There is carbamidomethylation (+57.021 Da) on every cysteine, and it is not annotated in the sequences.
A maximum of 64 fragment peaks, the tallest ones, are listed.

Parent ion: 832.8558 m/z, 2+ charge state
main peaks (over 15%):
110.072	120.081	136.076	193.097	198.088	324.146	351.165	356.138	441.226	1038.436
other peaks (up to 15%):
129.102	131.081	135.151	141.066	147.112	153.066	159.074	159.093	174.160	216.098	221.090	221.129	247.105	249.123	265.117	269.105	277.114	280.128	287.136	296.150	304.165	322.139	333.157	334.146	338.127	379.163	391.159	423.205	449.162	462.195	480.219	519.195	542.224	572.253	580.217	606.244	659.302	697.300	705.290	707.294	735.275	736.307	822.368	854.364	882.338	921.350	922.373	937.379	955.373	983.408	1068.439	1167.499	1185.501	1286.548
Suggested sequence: ASGYTFTDYAM[+15.9949]HWV (almost certain)
Calculated monoisotopic mass: 1663.6977 Da
Intensity explained: 71%
Bond coverage: 10 of 13
Fragment ions: 110.072 [immonium H]; 120.081 [immonium F]; 131.081 [a2+]; 136.076 [immonium Y]; 141.066 [b2-H2O+]; 159.074 [b2+]; 159.093 [immonium W]; 193.097 [internal-GY-CO]; 198.088 [b3-H2O+]; 216.098 [b3+]; 221.090 [internal-GY]; 221.129 [internal-TF-CO]; 249.123 [internal-TF]; 265.117 [internal-YT]; 296.150 [internal-HW-CO]; 304.165 [y2+]; 322.139 [internal-GYT]; 324.146 [internal-HW]; 351.165 [a4+]; 356.138 [internal-AM[+15.9949]H]; 379.163 [b4+]; 441.226 [y3+]; 462.195 [b5-H2O+]; 659.302 [y5+]; 822.368 [y6+]; 937.379 [y7+]; 1038.436 [y8+]; 1167.499 [y9-H2O+]; 1185.501 [y9+]; 1286.548 [y10+]

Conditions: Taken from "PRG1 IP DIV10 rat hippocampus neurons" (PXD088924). Sample from Rattus norvegicus. Cleaved with trypsin. Measured on Q Exactive HF-X. Where isotope peaks gave a fragment's charge, it was converted to its singly charged m/z.